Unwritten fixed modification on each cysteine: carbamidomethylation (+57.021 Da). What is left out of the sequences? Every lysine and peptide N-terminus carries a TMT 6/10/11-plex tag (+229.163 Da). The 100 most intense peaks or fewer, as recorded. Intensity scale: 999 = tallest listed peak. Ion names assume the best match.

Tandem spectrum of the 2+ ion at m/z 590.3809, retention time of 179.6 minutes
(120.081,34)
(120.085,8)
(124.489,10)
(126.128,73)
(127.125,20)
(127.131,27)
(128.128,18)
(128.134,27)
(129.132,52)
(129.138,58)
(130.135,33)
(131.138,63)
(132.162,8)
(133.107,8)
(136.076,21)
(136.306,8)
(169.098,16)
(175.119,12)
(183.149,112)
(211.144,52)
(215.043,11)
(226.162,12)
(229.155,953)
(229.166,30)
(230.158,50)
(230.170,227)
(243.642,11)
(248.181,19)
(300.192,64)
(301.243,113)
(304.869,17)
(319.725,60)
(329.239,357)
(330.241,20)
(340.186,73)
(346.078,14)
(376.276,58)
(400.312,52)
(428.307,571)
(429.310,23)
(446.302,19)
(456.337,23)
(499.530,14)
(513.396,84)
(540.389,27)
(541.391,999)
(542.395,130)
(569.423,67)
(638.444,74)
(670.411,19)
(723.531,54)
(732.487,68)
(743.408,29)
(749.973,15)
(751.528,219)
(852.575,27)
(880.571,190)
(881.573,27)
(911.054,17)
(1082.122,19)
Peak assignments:
y(2) +PI 229.155
y(3) +A 300.192
b(1) +V 329.239
b(2) +V 428.307
b(3) +L 541.391
b(4) +P 638.444
b(5) +I 751.528
b(6) +E 880.571
y(2)-H2O 211.144
a(1) 301.243
a(2) 400.312
a(3) 513.396
a(5) 723.531
a(6) 852.575
internal AP 169.098
internal PIE 340.186
whole tag 230.170
reporter ion 126.128
reporter ion 127.125
reporter ion 127.131
reporter ion 128.128
reporter ion 128.134
reporter ion 129.132
reporter ion 129.138
reporter ion 130.135
reporter ion 131.138
y(2) M+1 230.158
b(1) M+1 330.241
b(2) M+1 429.310
b(3) M+1 542.395
b(6) M+1 881.573
First choice: VVLPIEAPI
ID confidence: high, 99%
PTMs: only the fixed ones | Molecular formula: C54[13C]4H99N10[15N]O14 | Calculated monoisotopic mass: 1178.7478 Da | Share of listed intensity explained: 86% | Protein: Cytochrome c oxidase subunit 2 (MT-CO2, P00403) | Location: 142-150 | Taxon: Homo sapiens | Measured neutral mass: 1178.747 Da | Cleavage: one end was not made by the enzyme | Stretches of unproven order: P8-I9

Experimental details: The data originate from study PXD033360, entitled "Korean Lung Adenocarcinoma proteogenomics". Sampled organism(s): Homo sapiens. Recorded for this sample: material: lung tissue; clinical group: never-smoker lung adenocarcinoma without EGFR or ALK alteration; extract: tryptic peptides, high-pH reversed-phase fraction, global proteome; fraction: 11. Proteins were subjected to digestion with trypsin. The measurements used Q Exactive as the mass spectrometer and HCD for fragmentation.